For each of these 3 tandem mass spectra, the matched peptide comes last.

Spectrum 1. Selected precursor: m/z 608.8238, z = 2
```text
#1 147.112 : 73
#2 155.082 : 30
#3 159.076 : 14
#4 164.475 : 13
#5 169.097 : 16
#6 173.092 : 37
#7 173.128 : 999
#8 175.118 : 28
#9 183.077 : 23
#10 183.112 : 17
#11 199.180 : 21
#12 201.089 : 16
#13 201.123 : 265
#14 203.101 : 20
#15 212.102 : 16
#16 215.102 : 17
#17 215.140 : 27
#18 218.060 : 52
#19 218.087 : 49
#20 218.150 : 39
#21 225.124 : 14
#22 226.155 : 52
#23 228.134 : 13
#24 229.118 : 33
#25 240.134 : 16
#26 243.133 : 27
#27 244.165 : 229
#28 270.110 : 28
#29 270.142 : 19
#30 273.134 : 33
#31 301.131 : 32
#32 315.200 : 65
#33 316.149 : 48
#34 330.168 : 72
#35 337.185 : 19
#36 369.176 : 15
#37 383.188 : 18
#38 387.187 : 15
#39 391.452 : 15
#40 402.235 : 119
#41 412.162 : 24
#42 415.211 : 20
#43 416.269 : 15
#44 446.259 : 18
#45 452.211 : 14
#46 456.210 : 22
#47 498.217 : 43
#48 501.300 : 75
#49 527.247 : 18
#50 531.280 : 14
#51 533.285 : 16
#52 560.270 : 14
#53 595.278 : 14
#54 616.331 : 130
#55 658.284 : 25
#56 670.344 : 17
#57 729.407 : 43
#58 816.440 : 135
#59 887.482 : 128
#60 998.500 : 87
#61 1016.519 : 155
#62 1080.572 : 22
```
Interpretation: SIEASLDVSAPK
Confidence: 99%
Modified residues: none
Chemical formula: C52H89N13O20
Precursor mass error: -1.3 ppm
Observed mass: 1215.633 Da
Residues the ladder does not order: S1-I2
Fragment ions:
ion	m/z
a2	173.128
b2	201.123
y2	244.165
y10	1016.519
y8	816.440
y6	616.331
y9	887.482
y4	402.235
y10-18	998.500
y5	501.300
y1	147.112
b3	330.168
y3	315.200
y2-18	226.155
int. SLD	316.149
y7	729.407
int. LD	229.118
int. IE-28	215.140
int. IE	243.133
b4-18	383.188
b2-18	183.112
int. DV	215.102
int. AP	169.097
int. ASLD	387.187
int. AS	159.076
int. IE-18	225.124

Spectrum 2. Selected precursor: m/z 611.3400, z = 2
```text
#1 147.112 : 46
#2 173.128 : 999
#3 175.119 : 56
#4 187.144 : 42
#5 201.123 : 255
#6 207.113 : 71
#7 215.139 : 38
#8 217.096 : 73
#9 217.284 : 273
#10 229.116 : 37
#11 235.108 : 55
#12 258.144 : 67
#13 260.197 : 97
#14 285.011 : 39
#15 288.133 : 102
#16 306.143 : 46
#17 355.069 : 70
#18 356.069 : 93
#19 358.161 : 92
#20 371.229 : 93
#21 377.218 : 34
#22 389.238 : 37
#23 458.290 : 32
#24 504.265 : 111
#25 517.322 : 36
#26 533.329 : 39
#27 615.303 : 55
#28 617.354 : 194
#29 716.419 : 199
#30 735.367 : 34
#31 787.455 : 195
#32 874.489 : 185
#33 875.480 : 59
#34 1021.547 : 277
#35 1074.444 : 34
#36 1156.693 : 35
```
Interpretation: SIFSAVLDELK
Confidence: 99%
Modified residues: none
Chemical formula: C56H92N12O18
Precursor mass error: +0.2 ppm
Observed mass: 1220.665 Da
Residues the ladder does not order: S1-I2
Fragment ions:
ion	m/z
a2	173.128
y9	1021.547
b2	201.123
y6	716.419
y7	787.455
y5	617.354
y8	874.489
y4	504.265
int. FSA-18	288.133
y2	260.197
y3-18	371.229
int. LDE	358.161
int. FS-18	217.096
int. FS-28	207.113
int. SAV	258.144
int. FS	235.108
int. FSA	306.143
y1	147.112
int. LD	229.116
y3	389.238

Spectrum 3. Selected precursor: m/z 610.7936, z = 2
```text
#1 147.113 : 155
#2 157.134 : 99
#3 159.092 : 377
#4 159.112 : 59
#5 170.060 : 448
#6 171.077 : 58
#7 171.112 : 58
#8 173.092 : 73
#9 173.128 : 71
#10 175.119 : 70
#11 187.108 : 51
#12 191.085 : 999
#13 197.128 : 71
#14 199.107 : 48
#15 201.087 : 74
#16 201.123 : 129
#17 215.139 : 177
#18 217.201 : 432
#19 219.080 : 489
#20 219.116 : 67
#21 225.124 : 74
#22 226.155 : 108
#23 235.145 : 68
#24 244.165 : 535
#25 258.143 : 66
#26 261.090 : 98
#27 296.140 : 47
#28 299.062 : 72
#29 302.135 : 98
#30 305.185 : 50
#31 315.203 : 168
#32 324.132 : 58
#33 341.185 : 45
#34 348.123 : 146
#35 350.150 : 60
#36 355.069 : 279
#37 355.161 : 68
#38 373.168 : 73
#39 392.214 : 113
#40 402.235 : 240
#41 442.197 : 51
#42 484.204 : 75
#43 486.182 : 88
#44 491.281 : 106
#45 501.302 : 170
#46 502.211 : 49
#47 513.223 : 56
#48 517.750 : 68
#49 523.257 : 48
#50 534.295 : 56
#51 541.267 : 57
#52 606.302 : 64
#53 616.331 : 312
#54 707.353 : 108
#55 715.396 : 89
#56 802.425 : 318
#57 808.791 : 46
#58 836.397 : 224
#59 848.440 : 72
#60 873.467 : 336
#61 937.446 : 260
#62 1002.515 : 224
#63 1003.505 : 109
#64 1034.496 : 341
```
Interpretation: SMEASVDVSAPK
Confidence: 99%
Modified residues: none
Chemical formula: C50H85N13O20S
Precursor mass error: -2.3 ppm
Observed mass: 1219.573 Da
Residues the ladder does not order: S1-M2
Fragment ions:
ion	m/z
a2	191.085
y2	244.165
b2	219.080
y9	873.467
y8	802.425
y6	616.331
y4	402.235
y10	1002.515
y5	501.302
y3	315.203
y1	147.113
b3	348.123
y2-18	226.155
int. ME	261.090
int. SVD	302.135
y7	715.396
int. EA	201.087
int. EA-28	173.092
int. ASV	258.143
int. SV-28	159.112
int. SV	187.108

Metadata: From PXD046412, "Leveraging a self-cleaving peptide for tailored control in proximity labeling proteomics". The sample originates from Homo sapiens. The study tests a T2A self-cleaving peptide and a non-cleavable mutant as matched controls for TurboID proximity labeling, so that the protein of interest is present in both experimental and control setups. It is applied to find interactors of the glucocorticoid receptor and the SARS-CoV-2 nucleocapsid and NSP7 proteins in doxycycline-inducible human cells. Sample conditions: material: cells; extract: streptavidin pull-down of biotinylated proteins. Proteolysis was carried out with trypsin. Instrument of acquisition: Q Exactive HF. Note that fragments of known charge are reported as if singly charged.